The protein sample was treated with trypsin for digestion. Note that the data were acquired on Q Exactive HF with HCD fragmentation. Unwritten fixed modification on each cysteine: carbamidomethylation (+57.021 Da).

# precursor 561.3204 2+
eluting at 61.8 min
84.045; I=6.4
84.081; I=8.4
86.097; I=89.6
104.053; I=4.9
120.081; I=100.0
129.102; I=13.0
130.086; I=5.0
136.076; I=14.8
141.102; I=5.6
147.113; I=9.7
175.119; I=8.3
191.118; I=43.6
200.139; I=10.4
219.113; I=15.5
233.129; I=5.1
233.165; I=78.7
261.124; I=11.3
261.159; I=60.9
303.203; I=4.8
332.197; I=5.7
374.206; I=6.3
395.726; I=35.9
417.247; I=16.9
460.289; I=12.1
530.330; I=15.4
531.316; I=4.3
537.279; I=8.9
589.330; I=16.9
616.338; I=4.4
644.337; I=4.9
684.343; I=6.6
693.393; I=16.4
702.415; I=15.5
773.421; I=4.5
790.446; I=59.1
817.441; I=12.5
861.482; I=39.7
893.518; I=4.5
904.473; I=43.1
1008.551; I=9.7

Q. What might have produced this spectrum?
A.
* IFAPYINGVK	0.99

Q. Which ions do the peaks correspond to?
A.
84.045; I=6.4 none
84.081; I=8.4 imm(K-NH3)
86.097; I=89.6 imm(L/I)
104.053; I=4.9 none
120.081; I=100.0 imm(F)
129.102; I=13.0 y1-H2O
130.086; I=5.0 y1-NH3
136.076; I=14.8 imm(Y)
141.102; I=5.6 none
147.113; I=9.7 y1
175.119; I=8.3 none
191.118; I=43.6 none
200.139; I=10.4 none
219.113; I=15.5 none
233.129; I=5.1 PY-CO internal
233.165; I=78.7 a2
261.124; I=11.3 PY internal
261.159; I=60.9 b2
303.203; I=4.8 y3
332.197; I=5.7 b3
374.206; I=6.3 PYI internal
395.726; I=35.9 y7(2+)
417.247; I=16.9 y4
460.289; I=12.1 none
530.330; I=15.4 y5
531.316; I=4.3 none
537.279; I=8.9 none
589.330; I=16.9 none
616.338; I=4.4 none
644.337; I=4.9 PYINGV internal
684.343; I=6.6 none
693.393; I=16.4 y6
702.415; I=15.5 none
773.421; I=4.5 y7-NH3
790.446; I=59.1 y7
817.441; I=12.5 none
861.482; I=39.7 y8
893.518; I=4.5 none
904.473; I=43.1 none
1008.551; I=9.7 y9
Further peaks fit a co-eluting peptide: AFSDLETALR, 2+, precursor 561.79. Ions: y1 175.119, b2 219.113, y4 460.289, y5 589.330, y6 702.415, y7 817.441, y8 904.473